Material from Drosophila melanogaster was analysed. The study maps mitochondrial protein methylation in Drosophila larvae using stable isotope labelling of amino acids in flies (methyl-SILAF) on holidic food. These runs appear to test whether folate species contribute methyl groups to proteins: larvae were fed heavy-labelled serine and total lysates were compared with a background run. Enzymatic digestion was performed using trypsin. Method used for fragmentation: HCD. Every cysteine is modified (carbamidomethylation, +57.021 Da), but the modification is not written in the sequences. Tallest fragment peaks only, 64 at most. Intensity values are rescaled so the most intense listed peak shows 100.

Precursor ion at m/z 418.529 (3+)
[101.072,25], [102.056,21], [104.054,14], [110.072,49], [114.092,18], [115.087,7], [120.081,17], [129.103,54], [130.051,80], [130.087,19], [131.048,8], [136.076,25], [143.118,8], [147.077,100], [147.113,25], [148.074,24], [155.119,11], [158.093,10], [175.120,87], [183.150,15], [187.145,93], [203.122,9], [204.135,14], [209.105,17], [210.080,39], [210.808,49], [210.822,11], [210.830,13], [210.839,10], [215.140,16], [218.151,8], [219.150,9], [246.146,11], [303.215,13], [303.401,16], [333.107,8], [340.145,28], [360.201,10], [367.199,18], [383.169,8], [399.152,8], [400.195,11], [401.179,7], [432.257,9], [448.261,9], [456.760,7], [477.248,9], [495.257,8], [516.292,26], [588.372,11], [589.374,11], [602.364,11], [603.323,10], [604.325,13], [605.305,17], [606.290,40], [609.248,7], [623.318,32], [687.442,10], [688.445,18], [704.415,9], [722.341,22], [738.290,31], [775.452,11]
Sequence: MAHPDGEVGNAR (confidence 0.90)
Mods: none
Monoisotopic mass: 1252.5619 Da
Explained intensity: 22%
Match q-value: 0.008
Neutral mass: 1252.565 Da
Peak labels:
[101.072,25] (?), [102.056,21] (immonium E), [104.054,14] (immonium M), [110.072,49] (immonium H), [114.092,18] (?), [115.087,7] (?), [120.081,17] (?), [129.103,54] (?), [130.051,80] (?), [130.087,19] (?), [131.048,8] (?), [136.076,25] (?), [143.118,8] (?), [147.077,100] (?), [147.113,25] (?), [148.074,24] (?), [155.119,11] (?), [158.093,10] (y1-NH3), [175.120,87] (y1), [183.150,15] (?), [187.145,93] (?), [203.122,9] (?), [204.135,14] (?), [209.105,17] (?), [210.080,39] (?), [210.808,49] (?), [210.822,11] (?), [210.830,13] (?), [210.839,10] (?), [215.140,16] (?), [218.151,8] (?), [219.150,9] (?), [246.146,11] (?), [303.215,13] (?), [303.401,16] (?), [333.107,8] (?), [340.145,28] (b3), [360.201,10] (y3), [367.199,18] (?), [383.169,8] (?), [399.152,8] (?), [400.195,11] (y4-NH3), [401.179,7] (?), [432.257,9] (?), [448.261,9] (?), [456.760,7] (?), [477.248,9] (?), [495.257,8] (?), [516.292,26] (y5), [588.372,11] (?), [589.374,11] (?), [602.364,11] (?), [603.323,10] (?), [604.325,13] (?), [605.305,17] (?), [606.290,40] (?), [609.248,7] (b6), [623.318,32] (?), [687.442,10] (?), [688.445,18] (?), [704.415,9] (?), [722.341,22] (?), [738.290,31] (b7), [775.452,11] (?)